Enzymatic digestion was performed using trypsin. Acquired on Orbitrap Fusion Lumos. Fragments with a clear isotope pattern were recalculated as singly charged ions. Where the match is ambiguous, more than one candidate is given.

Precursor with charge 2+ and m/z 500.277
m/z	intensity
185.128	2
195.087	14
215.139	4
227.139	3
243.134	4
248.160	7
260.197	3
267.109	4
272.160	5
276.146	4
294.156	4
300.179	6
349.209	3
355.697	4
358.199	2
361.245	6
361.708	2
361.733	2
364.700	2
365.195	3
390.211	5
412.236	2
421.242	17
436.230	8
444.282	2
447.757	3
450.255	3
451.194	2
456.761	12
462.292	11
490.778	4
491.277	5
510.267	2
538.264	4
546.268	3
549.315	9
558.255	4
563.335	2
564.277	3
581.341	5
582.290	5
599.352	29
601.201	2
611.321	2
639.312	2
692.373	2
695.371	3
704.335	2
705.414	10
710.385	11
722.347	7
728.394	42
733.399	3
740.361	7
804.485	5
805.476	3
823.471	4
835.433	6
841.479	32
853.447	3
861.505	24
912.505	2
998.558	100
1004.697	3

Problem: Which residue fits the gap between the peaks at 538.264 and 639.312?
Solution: Gap 101.048: threonine (T), residue mass 101.048.

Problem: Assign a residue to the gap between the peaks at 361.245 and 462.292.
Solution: Gap 101.047: threonine (T), residue mass 101.048.

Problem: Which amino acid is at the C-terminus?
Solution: Lysine (K)

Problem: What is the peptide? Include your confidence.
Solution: SAIEHTTLK
Probability: 0.99

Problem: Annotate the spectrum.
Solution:
185.128,int AI
215.139,int TL
243.134,int IE
260.197,y2
267.109,int EH
272.160,b3
300.179,y5^2
355.697,y6-18^2
361.245,y3
364.700,y6^2
412.236,y7-18^2
421.242,y7^2
444.282,y4-18
447.757,y8-18^2
456.761,y8^2
462.292,y4
491.277,prec-18^2
510.267,a5
538.264,b5
581.341,y5-18
599.352,y5
611.321,a6
639.312,b6
710.385,y6-18
722.347,b7-18
728.394,y6
740.361,b7
823.471,y7-18
835.433,b8-18
841.479,y7
853.447,b8

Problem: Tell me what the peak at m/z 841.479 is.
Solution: Identity of m/z 841.479: y7 - the last 7 residues (IEHTTLK), charge 1+.

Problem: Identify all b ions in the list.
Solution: b3, b5, b6, b7 and b8.